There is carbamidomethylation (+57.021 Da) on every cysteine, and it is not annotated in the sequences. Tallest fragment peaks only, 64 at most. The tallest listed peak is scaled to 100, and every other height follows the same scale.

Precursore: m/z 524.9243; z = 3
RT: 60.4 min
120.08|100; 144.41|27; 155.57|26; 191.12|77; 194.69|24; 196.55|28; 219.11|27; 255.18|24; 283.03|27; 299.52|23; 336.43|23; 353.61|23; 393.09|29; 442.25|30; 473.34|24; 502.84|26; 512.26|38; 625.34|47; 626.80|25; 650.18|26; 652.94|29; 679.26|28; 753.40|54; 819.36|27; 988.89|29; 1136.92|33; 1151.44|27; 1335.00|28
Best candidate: AFVDNCLQLHAER
Reliability: probable, 90%
Chemical formula: C67H105N21O21S; Theoretical neutral mass: 1571.7515 Da; Matched intensity: 40%; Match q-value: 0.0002; Protein match: Long-chain specific acyl-CoA dehydrogenase, mitochondrial (ACADL, A0A671WYB1); Location: 348-360; Organism: Sparus aurata; Neutral mass: 1571.751 Da
Identified fragments:
| m/z | ion |
|---|---|
| 120.08 | F immonium |
| 191.12 | a2+ |
| 219.11 | b2+ |
| 512.26 | y4+ |
| 625.34 | y5+ |
| 626.80 | b11-NH3++ |
| 753.40 | y6+ |

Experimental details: The sample was prepared from Sparus aurata. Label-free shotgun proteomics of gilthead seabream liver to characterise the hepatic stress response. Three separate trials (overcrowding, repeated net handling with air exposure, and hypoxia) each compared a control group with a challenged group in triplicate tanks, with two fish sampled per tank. Sample conditions: material: liver; trial: net handling; time: 45 days. For digestion, trypsin was used. Data acquired on Q Exactive.